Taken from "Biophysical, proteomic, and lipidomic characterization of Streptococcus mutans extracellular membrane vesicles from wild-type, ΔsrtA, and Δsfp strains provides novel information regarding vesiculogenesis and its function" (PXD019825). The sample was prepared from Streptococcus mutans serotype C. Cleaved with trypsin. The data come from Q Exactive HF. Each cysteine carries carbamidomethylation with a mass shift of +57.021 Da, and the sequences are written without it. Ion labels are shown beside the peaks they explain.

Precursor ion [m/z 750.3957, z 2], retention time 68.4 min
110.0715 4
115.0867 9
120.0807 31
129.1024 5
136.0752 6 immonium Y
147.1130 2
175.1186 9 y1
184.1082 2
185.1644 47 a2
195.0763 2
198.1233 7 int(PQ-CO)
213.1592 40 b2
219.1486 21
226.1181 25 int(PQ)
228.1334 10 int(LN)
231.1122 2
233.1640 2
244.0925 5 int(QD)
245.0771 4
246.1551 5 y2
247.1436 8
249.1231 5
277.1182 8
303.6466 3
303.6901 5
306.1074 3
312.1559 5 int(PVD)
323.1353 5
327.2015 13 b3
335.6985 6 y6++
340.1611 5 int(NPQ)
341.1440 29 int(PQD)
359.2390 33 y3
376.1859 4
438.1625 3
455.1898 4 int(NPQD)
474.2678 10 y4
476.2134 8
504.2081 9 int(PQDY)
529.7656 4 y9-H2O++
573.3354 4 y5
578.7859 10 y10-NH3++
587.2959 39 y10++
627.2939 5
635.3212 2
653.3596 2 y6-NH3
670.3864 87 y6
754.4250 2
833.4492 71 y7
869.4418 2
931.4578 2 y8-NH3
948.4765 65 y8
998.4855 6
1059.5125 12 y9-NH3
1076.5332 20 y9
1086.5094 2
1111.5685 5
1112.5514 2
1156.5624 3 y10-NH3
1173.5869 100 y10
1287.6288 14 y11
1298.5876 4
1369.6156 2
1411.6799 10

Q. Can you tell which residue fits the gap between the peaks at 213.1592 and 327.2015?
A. The gap comes to 114.0423. The residue that fits is asparagine (N), residue mass 114.0429.

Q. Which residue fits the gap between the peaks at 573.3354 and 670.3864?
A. The residue mass of proline (P) is 97.0528, which matches the gap of 97.0510.

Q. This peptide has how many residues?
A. 13 amino acid residues.

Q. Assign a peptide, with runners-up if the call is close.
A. VLNPQDYPVDLAR
Reliability: secure, 99%
Lower-ranked matches: none
Another precursor seems to contribute: VFEFLDEEEIEDENHKVK (3+), giving y1 147.1130, b2 247.1436, b3 376.1859, y7 869.4418, y8 998.4855, y9 1111.5685